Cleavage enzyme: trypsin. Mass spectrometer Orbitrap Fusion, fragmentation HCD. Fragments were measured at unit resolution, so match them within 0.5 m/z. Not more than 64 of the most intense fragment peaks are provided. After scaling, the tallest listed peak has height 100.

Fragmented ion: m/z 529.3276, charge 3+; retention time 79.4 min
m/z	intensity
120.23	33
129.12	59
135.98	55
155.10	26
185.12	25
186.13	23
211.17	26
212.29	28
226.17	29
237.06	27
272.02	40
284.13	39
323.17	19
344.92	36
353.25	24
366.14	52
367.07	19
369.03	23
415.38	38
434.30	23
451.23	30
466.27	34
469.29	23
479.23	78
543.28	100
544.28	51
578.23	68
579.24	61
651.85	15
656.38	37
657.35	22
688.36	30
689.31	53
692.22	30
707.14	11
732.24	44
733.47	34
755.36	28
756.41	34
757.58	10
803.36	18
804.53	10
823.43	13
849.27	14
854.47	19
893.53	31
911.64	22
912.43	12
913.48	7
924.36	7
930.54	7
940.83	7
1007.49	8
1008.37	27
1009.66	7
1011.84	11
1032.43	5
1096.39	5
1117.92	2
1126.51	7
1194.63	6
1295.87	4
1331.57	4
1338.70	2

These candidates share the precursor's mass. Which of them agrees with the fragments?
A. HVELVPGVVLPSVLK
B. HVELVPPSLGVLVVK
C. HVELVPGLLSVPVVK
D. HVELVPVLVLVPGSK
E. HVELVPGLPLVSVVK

Best fit: A
Matching b and y ions: 15 for A, 7 for B, 10 for C, 7 for D and 11 for E.

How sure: very strong
Peak annotations:
m/z 129.12: y1-H2O
m/z 237.06: b2
m/z 366.14: b3
m/z 451.23: a4
m/z 466.27: b9^2+
m/z 479.23: b4
m/z 543.28: y5
m/z 578.23: b5
m/z 656.38: y6
m/z 732.24: b7
m/z 755.36: y7
m/z 854.47: y8
m/z 911.64: y9
m/z 930.54: b9